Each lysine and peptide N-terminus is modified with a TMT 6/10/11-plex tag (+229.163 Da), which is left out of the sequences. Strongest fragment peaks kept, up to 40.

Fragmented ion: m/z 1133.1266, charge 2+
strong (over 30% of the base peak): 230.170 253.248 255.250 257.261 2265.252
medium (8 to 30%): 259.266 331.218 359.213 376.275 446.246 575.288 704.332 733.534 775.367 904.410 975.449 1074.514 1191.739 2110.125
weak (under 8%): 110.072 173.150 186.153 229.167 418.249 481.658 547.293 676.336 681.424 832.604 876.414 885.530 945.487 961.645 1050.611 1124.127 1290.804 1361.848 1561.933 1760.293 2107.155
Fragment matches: y1 = 376.275, y2 = 733.534, y3 = 832.604, y4 = 961.645, y6 = 1191.739, y7 = 1290.804, y8 = 1361.848, y8^2+ = 681.424, y10 = 1561.933, b1 = 359.213, b2 = 446.246, b3 = 575.288, b4 = 704.332, b5 = 775.367, b6 = 904.410, b7 = 975.449, b8 = 1074.514, b13^2+ = 945.487, a1 = 331.218, a2 = 418.249, a3 = 547.293, a4 = 676.336, a6 = 876.414, precursor-18^2+ = 1124.127, precursor = 2265.252, cleaved tag = 230.170
Match: ESEEAEAVTEEVKK
Estimated confidence: 99%
Mods: only the fixed ones
Elemental formula: C89[13C]12H168N19[15N]3O35
Mass error: +1.3 ppm
Matched intensity: 53%
Bond coverage: 12 of 13
Source protein: 40S ribosomal protein S8 (KIW84_046117, A0A9D4XLY2)
Residues: 133-146
Species: Pisum sativum
Order taken from the database: T9-E10

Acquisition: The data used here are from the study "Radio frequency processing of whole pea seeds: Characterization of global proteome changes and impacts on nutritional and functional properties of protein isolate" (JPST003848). Sample origin: Lathyrus oleraceus subsp. oleraceus. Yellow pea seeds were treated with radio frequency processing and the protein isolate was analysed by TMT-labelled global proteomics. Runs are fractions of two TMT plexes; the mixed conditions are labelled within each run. Recorded for this sample: material: seed protein isolate. Proteins were subjected to digestion with trypsin. Data acquired on Q Exactive.